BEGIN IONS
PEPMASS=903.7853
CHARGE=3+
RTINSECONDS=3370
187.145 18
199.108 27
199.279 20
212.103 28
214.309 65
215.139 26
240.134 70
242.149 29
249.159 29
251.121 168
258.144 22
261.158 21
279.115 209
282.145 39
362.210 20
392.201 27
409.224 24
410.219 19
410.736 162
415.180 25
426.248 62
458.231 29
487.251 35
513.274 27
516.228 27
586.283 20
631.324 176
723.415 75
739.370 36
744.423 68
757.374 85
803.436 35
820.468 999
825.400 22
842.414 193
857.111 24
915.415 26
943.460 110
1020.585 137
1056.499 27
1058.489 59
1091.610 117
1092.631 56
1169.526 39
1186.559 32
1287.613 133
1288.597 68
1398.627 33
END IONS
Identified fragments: 820.468 (y8), 410.736 (y8++), 1020.585 (y10), 1091.610 (y11), 757.374 (b7), 723.415 (y7), 240.134 (b2-H2O), 426.248 (y4), 739.370 (b7-H2O), 803.436 (y8-NH3), 458.231 (b4), 199.108 (internal-PT), 516.228 (internal-PTTDT), 513.274 (y5), 415.180 (internal-PTTD), 409.224 (y4-NH3), 258.144 (b2), 362.210 (y7++), 586.283 (b11++)
Rank 1: EKAEPTTPTTDTC[Carbamidomethyl]SVASLPPLSPGPR
Posterior probability: 0.90
Molecular formula: C115H189N31O42S
Matched intensity: 53%
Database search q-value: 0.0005
Precursor neutral mass: 2708.334 Da
Order taken from the database: E1-K2, A3-E4, P5-T7, P8-D11, T12-V15, S17-L18, P20-L21, P23-R26

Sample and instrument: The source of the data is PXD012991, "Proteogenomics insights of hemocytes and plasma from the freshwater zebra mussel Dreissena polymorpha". The sample analysed here came from Dreissena polymorpha. The peptides result from digestion with trypsin. Data were collected on Q Exactive.